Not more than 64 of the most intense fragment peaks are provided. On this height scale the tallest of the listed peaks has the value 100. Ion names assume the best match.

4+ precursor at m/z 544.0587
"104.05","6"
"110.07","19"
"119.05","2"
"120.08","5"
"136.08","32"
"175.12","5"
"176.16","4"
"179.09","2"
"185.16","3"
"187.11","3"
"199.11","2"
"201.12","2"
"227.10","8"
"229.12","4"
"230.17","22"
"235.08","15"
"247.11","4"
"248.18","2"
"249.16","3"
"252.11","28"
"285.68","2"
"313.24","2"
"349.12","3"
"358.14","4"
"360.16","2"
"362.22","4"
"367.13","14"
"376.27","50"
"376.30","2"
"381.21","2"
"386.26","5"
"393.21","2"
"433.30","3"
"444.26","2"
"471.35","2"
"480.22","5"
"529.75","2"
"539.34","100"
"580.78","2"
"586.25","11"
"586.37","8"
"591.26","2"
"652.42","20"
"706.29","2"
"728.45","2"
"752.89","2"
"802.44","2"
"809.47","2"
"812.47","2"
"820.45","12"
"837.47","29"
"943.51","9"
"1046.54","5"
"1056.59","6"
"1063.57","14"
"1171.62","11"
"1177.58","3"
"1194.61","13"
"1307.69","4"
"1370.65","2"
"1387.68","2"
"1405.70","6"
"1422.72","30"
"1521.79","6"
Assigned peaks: imm(M) (104.05), imm(H) (110.07), imm(Y) (136.08), int. PE-CO (199.11), int. DI-CO (201.12), int. PE (227.10), int. DI (229.12), cleaved tag (230.17), b2-NH3 (235.08), b2 (252.11), b3-H2O (349.12), int. PEM (358.14), int. MLD (360.16), b3 (367.13), y1 (376.27), int. IK(+229.16) (471.35), b4 (480.22), y2 (539.34), int. PEMLD (586.25), int. DIK(+229.16) (586.37), y3 (652.42), b11-NH3 2+ (752.89), a5 (809.47), b5-NH3 (820.45), b5 (837.47), b7-NH3 (1046.54), b7 (1063.57), b8-NH3 (1177.58), b8 (1194.61), b9 (1307.69), b10-NH3 (1405.70), b10 (1422.72), b11 (1521.79)
Shortlist:
1) NHDIK(+229.16)PEMLDVLYK(+229.16): 0.99
Molecular formula: C93[13C]8H163N21[15N]2O27S
Calculated mass: 2172.2019 Da
Bonds covered: 11 of 13
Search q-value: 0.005

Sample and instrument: Organism: Nematostella vectensis. The sample: material: decellularized mesoglea (extracellular matrix). Proteolysis: trypsin. The measurements were made on Q Exactive.